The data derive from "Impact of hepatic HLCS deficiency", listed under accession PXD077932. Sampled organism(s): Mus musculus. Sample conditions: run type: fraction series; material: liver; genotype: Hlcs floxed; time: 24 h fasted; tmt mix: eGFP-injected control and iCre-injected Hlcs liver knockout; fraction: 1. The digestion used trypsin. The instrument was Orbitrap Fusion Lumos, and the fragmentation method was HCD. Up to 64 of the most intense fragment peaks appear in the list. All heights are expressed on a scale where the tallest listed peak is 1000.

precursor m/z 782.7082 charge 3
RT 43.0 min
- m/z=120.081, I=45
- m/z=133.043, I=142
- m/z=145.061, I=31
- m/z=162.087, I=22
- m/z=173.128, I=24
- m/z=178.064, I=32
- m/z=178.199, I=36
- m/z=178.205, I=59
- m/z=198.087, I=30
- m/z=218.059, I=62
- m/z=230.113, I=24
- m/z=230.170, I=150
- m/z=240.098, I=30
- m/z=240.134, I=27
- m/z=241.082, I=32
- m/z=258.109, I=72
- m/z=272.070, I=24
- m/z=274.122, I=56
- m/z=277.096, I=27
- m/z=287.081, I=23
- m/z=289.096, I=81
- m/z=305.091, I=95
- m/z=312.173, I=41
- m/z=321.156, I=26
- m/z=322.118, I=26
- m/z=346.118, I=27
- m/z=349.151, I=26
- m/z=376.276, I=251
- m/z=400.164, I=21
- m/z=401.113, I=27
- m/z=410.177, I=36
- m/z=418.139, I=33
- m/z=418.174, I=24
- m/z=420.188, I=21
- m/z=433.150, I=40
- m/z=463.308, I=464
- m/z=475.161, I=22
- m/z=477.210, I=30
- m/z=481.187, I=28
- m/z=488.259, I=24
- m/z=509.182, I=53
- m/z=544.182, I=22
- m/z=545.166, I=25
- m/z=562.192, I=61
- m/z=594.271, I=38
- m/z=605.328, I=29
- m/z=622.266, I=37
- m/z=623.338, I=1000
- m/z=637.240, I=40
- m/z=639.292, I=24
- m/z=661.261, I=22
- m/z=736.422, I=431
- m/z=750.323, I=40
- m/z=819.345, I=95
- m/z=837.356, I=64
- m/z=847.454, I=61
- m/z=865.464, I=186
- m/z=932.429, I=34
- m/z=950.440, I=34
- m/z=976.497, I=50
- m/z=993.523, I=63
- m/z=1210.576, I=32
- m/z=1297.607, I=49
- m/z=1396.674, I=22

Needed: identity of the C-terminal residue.
It is lysine (K).

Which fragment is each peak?
120.081 Imm-F, 133.043 Imm-C(cam), 145.061 int(GS), 218.059 int(C(+57.02)G), 230.113 int(QE-CO), 230.170 whole tag, 240.098 int(QE-H2O), 258.109 int(QE), 274.122 b2, 287.081 int(C(+57.02)GS-H2O), 289.096 int(C(+57.02)Q), 305.091 int(C(+57.02)GS), 312.173 y3++, 346.118 int(GC(+57.02)Q), 349.151 int(GSGF), 376.276 y1, 400.164 b4-H2O, 418.139 int(C(+57.02)QE), 418.174 b4, 420.188 int(SGFQ), 433.150 int(SGC(+57.02)Q), 463.308 y2, 475.161 int(GC(+57.02)QE), 488.259 y6-H2O++, 594.271 a6, 605.328 y3-H2O, 622.266 b6, 623.338 y3, 736.422 y4, 750.323 b7, 819.345 b8-H2O, 837.356 b8, 847.454 y5-H2O, 865.464 y5, 932.429 b9-H2O, 950.440 b9, 976.497 y6-NH3, 993.523 y6, 1210.576 y8, 1297.607 y9, 1396.674 y10

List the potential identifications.
1. LC(+57.02)GSGFQSIVSGC(+57.02)QEIC(+57.02)SK(+229.16) (almost certain, 99%)

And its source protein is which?
3-ketoacyl-CoA thiolase, mitochondrial (Acaa2, Q8BWT1), residues 91 to 109.

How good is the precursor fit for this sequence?
The theoretical value, m/z 782.7078, yields a relative error of +0.5 ppm.